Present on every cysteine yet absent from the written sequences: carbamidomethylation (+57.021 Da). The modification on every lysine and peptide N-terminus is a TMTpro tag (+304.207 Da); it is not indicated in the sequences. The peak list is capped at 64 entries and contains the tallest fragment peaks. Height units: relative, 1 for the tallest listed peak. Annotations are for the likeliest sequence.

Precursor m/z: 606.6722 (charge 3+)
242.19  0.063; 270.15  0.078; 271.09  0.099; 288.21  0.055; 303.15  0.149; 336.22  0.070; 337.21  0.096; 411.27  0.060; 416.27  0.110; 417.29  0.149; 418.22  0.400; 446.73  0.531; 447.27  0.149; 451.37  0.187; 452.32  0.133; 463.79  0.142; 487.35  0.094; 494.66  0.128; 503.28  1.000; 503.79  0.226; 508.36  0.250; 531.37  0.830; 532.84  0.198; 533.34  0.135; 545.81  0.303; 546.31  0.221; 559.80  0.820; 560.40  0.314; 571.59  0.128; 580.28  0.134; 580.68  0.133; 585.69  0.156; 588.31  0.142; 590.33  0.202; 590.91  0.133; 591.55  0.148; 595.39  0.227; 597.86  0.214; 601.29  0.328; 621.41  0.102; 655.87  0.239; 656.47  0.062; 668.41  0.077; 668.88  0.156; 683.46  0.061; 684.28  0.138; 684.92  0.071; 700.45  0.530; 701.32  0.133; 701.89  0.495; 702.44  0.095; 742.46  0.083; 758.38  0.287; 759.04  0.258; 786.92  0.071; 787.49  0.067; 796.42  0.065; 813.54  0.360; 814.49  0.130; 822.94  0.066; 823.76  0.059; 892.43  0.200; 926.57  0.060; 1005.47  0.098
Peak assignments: 303.15 is y2, 416.27 is y3, 463.79 is y8(2+), 487.35 is y4, 503.28 is b7(2+), 559.80 is b8(2+), 601.29 is y5, 683.46 is y6-NH3, 700.45 is y6, 701.32 is y6 isotope, 701.89 is b11(2+), 758.38 is b12(2+), 796.42 is y7-NH3, 813.54 is y7, 814.49 is y7 isotope, 892.43 is b6, 926.57 is y8, 1005.47 is b7
Sequence: DTEGNALLVNALQR
How sure: 99%
Calculated mass: 1816.9968 Da; Error: -1.1 ppm; Bonds covered: 7 of 13; From protein: Trehalose synthase (KY5_0700, A0A291Q2I5); Position in protein: 329-342; Species: Streptomyces formicae

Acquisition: The material is from Streptomyces formicae. The sample: material: whole-cell biomass; medium: SFM agar; time: 5 days growth. Digestion was done with trypsin. Which instrument and fragmentation? Orbitrap Eclipse and CID. Expect fragment mass errors of up to 0.5 m/z.